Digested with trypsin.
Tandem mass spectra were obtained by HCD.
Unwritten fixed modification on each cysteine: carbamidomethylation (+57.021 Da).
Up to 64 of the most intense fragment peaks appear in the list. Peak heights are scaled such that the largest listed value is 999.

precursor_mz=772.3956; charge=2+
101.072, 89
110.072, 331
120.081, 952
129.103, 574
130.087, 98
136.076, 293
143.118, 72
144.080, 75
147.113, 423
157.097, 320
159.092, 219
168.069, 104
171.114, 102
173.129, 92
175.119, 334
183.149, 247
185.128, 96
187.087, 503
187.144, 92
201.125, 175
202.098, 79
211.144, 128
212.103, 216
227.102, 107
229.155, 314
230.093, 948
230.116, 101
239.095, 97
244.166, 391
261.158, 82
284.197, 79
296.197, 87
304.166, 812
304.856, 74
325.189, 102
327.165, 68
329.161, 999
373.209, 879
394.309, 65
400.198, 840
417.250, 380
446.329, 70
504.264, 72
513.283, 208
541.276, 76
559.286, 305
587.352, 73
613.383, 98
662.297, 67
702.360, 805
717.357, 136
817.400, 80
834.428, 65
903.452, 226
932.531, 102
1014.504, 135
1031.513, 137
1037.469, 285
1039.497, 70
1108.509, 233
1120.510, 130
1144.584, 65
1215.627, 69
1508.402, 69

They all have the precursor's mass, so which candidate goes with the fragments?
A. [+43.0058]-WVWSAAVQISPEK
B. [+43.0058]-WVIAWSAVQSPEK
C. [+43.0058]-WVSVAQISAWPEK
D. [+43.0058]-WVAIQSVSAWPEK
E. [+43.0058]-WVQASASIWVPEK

Selected: D, [+43.0058]-WVAIQSVSAWPEK. Matched b and y ions: 5 for A, 7 for B, 7 for C, 12 for D and 5 for E.

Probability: 99%
Annotated peaks: 101.072 = immonium Q; 129.103 = y1-18; 130.087 = y1-17; 147.113 = y1; 159.092 = immonium W; 202.098 = a1; 230.093 = b1; 284.197 = int. VAI; 329.161 = b2; 373.209 = y3; 400.198 = b3; 513.283 = b4; 541.276 = y4-18; 559.286 = y4; 717.357 = y6; 903.452 = y8; 1014.504 = y9-17; 1031.513 = y9; 1144.584 = y10; 1215.627 = y11